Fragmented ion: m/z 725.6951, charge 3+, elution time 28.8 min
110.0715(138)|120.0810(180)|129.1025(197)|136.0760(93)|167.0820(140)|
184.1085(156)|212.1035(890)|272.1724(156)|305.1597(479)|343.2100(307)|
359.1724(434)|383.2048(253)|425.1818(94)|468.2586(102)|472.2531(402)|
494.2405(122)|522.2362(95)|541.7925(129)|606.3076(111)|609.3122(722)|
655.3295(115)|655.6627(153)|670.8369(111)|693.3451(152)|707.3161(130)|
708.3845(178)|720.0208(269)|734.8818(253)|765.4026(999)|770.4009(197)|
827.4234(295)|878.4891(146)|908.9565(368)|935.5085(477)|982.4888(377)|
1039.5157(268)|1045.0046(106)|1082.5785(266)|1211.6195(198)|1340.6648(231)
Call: PNFYNAKEEFGIGVHEAPR (firm, 99%)
Modified residues: none | Formula: C99H143N27O29 | Precursor mass error: +4.1 ppm | Bond coverage: 17 of 18 | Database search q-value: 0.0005 | Species: Methanococcus maripaludis | Observed mass: 2174.063 Da | Cleavage: one end was not made by the enzyme | Stretches of unproven order: P18-R19
Fragment assignments:
110.0715(138) [Imm-H]|120.0810(180) [Imm-F]|129.1025(197) [unassigned]|136.0760(93) [Imm-Y]|167.0820(140) [unassigned]|
184.1085(156) [a2]|212.1035(890) [b2]|272.1724(156) [y2]|305.1597(479) [y5++]|343.2100(307) [y3]|
359.1724(434) [b3]|383.2048(253) [y7++]|425.1818(94) [internal NFY]|468.2586(102) [y9++]|472.2531(402) [y4]|
494.2405(122) [a4]|522.2362(95) [b4]|541.7925(129) [y10++]|606.3076(111) [y11++]|609.3122(722) [y5]|
655.3295(115) [y17+++]|655.6627(153) [y17+++ isotope]|670.8369(111) [y12++]|693.3451(152) [y18+++]|707.3161(130) [b6]|
708.3845(178) [y6]|720.0208(269) [precursor-NH3+++]|734.8818(253) [y13++]|765.4026(999) [y7]|770.4009(197) [y14++]|
827.4234(295) [y15++]|878.4891(146) [y8]|908.9565(368) [y16++]|935.5085(477) [y9]|982.4888(377) [y17++]|
1039.5157(268) [y18++]|1045.0046(106) [unassigned]|1082.5785(266) [y10]|1211.6195(198) [y11]|1340.6648(231) [y12]

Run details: The study covers Nitratidesulfovibrio vulgaris str. Hildenborough and Methanococcus maripaludis S2. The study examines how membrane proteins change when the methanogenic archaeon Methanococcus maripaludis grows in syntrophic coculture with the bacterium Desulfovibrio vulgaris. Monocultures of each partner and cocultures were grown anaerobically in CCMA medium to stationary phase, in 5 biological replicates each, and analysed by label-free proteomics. Sample conditions: treatment: monoculture; material: whole cells; medium: CCMA medium, anaerobic, 37 °C; time: stationary phase. Proteins were proteolysed with trypsin. The instrument in this experiment was Orbitrap Exploris 480; ions were fragmented by HCD.